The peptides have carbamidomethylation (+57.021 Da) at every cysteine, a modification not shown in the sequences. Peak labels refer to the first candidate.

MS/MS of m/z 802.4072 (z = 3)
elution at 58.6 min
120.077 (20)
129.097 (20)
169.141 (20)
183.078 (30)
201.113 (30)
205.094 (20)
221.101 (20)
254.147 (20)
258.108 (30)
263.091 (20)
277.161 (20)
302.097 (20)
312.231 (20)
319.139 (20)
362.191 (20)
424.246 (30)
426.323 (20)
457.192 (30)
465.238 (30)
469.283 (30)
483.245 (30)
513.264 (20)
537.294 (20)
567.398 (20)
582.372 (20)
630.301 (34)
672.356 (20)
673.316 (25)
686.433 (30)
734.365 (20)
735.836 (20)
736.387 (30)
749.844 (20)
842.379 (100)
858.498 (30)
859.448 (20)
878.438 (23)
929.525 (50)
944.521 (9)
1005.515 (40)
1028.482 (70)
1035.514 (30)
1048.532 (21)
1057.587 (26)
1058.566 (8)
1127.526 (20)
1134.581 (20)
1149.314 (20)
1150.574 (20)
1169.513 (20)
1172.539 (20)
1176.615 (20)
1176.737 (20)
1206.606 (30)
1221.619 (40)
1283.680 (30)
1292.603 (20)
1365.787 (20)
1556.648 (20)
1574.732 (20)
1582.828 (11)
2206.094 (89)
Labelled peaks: y(4) at 483.245, y(5) at 630.301, y(7) at 842.379, y(8) at 1028.482, y(9) at 1127.526, y(17)++ at 1005.515, y(19) at 2206.094, y(13)-NH3 at 1574.732, b(2)-NH3 at 183.078, PVG internal at 254.147, VDLH internal at 465.238, immonium F at 120.077
Top candidate: AQPVGFLTVDLHVWPDFHGNR
Confidence in the match: 90%
Lower-ranked matches: none close
Modified residues: none; Mass error: -3.3 ppm; Bonds covered: 7 of 20; Stretches of unproven order: A1-Q2, P3-V4, G5-H12, P15-D16, H18-R21

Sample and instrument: Cleavage enzyme: trypsin.